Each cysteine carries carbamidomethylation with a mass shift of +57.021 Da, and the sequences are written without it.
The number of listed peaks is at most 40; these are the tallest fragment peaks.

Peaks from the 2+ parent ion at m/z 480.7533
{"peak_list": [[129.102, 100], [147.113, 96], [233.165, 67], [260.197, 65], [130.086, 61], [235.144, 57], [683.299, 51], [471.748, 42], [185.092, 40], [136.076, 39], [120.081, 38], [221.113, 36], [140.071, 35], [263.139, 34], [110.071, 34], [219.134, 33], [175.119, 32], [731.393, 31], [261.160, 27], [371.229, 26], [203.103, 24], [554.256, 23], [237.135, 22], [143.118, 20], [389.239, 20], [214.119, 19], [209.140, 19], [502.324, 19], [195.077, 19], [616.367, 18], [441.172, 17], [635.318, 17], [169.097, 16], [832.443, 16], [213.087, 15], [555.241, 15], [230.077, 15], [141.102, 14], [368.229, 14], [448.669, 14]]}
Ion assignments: y1 = 147.113; y2 = 260.197; y3 = 389.239; y4 = 502.324; y5 = 616.367; y6 = 731.393; y7 = 832.443; y1-H2O = 129.102; y1-NH3 = 130.086; y3-H2O = 371.229; b2-NH3 = 213.087; b4-H2O = 441.172; b5-H2O = 554.256; b5-NH3 = 555.241; b6-H2O = 683.299; prec-H2O 2+ = 471.748
Possible peptides:
- QTDNLELK, very high, 99%
Chemical formula: C40H69N11O16; Explained intensity: 47%; Bond coverage: 7 of 7; Neutral mass: 959.492 Da

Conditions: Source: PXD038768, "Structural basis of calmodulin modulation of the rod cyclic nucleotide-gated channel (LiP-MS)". Organism(s): Bos taurus. Sample details: material: rod outer segment membranes. Digestion enzyme: trypsin. The measurements used Orbitrap Exploris 480 as the mass spectrometer and HCD for fragmentation.